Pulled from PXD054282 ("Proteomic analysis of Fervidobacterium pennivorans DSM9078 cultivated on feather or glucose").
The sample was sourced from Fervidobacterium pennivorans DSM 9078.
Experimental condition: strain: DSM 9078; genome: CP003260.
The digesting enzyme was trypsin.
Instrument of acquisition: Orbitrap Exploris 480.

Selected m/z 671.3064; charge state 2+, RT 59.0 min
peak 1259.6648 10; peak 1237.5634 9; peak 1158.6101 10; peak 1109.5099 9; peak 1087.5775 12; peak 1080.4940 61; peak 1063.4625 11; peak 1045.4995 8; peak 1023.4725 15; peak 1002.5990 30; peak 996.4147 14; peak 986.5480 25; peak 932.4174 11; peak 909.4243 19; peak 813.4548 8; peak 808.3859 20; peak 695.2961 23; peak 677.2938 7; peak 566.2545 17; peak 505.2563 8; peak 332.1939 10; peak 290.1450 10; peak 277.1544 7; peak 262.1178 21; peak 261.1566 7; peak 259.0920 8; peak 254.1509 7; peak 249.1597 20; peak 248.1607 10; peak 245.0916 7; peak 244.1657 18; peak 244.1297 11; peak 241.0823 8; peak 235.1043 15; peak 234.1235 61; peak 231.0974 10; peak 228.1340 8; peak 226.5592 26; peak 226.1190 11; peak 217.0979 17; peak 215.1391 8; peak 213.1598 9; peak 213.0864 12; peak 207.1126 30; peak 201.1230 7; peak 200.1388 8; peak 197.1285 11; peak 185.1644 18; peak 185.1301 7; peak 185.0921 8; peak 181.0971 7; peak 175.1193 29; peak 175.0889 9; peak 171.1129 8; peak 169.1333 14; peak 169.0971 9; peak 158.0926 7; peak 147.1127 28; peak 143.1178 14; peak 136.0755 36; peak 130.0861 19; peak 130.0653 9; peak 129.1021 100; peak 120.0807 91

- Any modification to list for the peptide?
  No, nothing to report.

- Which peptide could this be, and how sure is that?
  NFGNTLEFEDR
Chance of being right: 99%

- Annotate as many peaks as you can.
  120.0807,Imm-F
158.0926,y1-NH3+
175.1193,y1+
234.1235,a2+
245.0916,b2-NH3+
262.1178,b2+
290.1450,y2+
566.2545,y4+
677.2938,y5-H2O+
695.2961,y5+
808.3859,y6+
909.4243,y7+
1023.4725,y8+
1063.4625,y9-NH3+
1080.4940,y9+